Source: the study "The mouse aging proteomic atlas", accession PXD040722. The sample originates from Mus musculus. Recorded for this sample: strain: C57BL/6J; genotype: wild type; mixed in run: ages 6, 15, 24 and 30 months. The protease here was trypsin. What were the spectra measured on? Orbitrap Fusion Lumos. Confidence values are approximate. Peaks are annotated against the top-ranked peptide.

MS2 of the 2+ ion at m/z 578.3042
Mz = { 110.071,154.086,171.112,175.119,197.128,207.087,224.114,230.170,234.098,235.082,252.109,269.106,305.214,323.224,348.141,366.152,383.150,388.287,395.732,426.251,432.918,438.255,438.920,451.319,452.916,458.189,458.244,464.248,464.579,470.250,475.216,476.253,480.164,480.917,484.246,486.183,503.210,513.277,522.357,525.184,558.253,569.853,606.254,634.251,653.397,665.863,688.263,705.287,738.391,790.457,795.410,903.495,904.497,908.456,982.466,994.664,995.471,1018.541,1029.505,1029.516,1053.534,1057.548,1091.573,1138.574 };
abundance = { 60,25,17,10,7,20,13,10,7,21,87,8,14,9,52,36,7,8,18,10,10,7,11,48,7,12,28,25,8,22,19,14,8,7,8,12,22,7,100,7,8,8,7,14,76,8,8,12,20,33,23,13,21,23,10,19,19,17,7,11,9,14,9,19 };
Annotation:
451.32,y1+
522.36,y2+
653.40,y3+
790.46,y4+
395.73,y4++
904.50,y5+
1018.54,y6+
252.11,b2+
366.15,b3+
503.21,b4+
634.25,b5+
705.29,b6+
234.10,b2-H2O+
235.08,b2-NH3+
348.14,b3-H2O+
486.18,b4-NH3+
688.26,b6-NH3+
224.11,a2+
475.22,a4+
606.25,a5+
269.11,internal HM
383.15,internal NHM
110.07,immonium H
305.21,cleaved tag
Interpretation: HNNHMAK(tmtpro)
Confidence: 0.99
Competing matches: -
PTMs: a TMTpro tag on K7 | Formula: C42[13C]7H79N15[15N]2O13S | Theoretical neutral mass: 1154.5940 Da | Precursor error: -0.1 ppm | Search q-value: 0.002 | Observed mass: 1154.594 Da